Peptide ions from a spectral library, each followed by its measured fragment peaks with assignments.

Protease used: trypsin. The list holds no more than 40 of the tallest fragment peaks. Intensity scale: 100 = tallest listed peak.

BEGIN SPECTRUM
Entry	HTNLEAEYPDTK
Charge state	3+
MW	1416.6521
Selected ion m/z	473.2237
m/e  rel. int. (%)  Annotation
944.582  25
927.539  20
909.513  12
846.421  15
846.417  26
823.383  34  y7
795.365  23  b7
782.413  20
752.347  16  y6
745.365  16
709.359  17
666.322  24  b6
623.303  46  y5
595.283  47  b5
547.315  22
517.318  36
466.242  75  b4
460.241  94  y4
459.274  18
442.230  16  y4-18
438.247  22  a4
363.189  13  y3
353.156  44  b3
314.141  17
309.129  12
291.121  17
248.160  56  y2
239.114  24  b2
213.087  20  int PD
201.107  25
185.126  16
175.114  20
157.133  24
147.109  26
136.075  100  immonium Y
130.063  36
129.099  68
120.080  23
110.071  88  immonium H
102.055  91  immonium E
END SPECTRUM
Certainty: 99%

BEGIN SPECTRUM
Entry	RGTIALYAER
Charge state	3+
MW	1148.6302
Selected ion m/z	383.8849
m/e  rel. int. (%)  Annotation
722.384  4  y6
651.346  14  y5
631.411  18
619.368  57
612.384  14  b6
607.346  4
607.331  6
584.388  13  a6
555.325  13
547.427  35
538.263  40  y4
522.320  30
510.293  4
499.299  39  b5
471.304  18  a5
456.257  19
428.262  22  b4
409.231  100  y7-18^2
400.266  9  a4
397.208  3
392.202  5
375.199  26  y3
358.187  3
315.178  5  b3
312.174  3
287.149  3
245.129  16
235.114  2
230.133  3
228.633  3
219.150  4
217.131  14
213.144  13
185.165  13
175.119  24  y1
147.113  5
136.076  32  immonium Y
129.102  9
120.081  47
110.071  3
END SPECTRUM
Certainty: 99%

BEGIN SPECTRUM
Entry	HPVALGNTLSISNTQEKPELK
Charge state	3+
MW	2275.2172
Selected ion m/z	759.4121
m/e  rel. int. (%)  Annotation
2258.212  20
2175.018  13
2138.147  14
1974.909  23
1875.838  11
1837.852  12
1373.728  23  y12
1286.694  13  y11
1173.614  59  y10
1156.589  12  y10-17
1147.532  75
1086.585  21  y9
1080.509  12
1056.498  24
1050.482  19
990.538  27  b10
979.443  24
972.529  54  y8
971.571  43
959.478  20
954.517  26
871.490  11  y7
850.399  18
790.423  48  b8
772.412  35  b8-18
743.439  10  y6
719.359  16
689.374  18  b7
678.398  10
614.386  13  y5
606.274  11
260.197  15  y2
235.119  24  b2
201.123  19  int LS
174.159  40
169.119  20
156.142  11
147.112  23  y1
129.101  100  y1-18
110.071  50  immonium H
END SPECTRUM
Certainty: 99%

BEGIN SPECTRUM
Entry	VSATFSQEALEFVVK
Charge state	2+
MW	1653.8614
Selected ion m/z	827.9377
m/e  rel. int. (%)  Annotation
2078.037  4
1964.944  10
1806.865  6
1652.926  100
1635.849  7
1397.733  6  y12
1397.693  4
1296.684  15  y11
1193.610  4
1149.616  27  y10
1062.583  8  y9
934.524  11  y8
809.349  5
805.491  9
781.344  6
763.332  5
756.394  3
753.348  4
745.328  4
735.326  6
717.327  5
707.341  4
689.339  6
621.362  3  y5
611.850  7
611.357  4
492.311  5
359.193  4  b4
341.181  4  b4-18
313.187  4
246.180  5  y2
240.134  5  b3-18
214.119  5
187.114  4
174.159  4
169.104  4
159.097  5
147.113  6  y1
129.101  7  y1-18
120.081  8  immonium F
END SPECTRUM
Certainty: 99%

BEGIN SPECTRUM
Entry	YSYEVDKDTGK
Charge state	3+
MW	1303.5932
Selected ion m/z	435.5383
m/e  rel. int. (%)  Annotation
1141.540  11  y10
1054.505  7  y9
891.442  23  y8
873.438  7
873.432  8  y8-18
772.464  7
762.397  21  y7
754.426  6
748.384  5
736.367  5
705.354  12
663.330  12  y6
650.302  9
627.363  9
567.296  9
548.305  7  y5
521.258  6
517.365  18
511.280  5
495.308  5
463.279  5
420.208  5  y4
361.199  6
333.155  5
305.182  11  y3
293.113  5  int YE
251.103  13  b2
244.140  5
223.108  41  a2
204.134  5  y2
203.103  7
201.123  6
178.086  5
175.119  9
147.101  15
136.075  100  immonium Y
130.078  11
129.100  34
120.081  10
110.071  34
END SPECTRUM
Certainty: 99%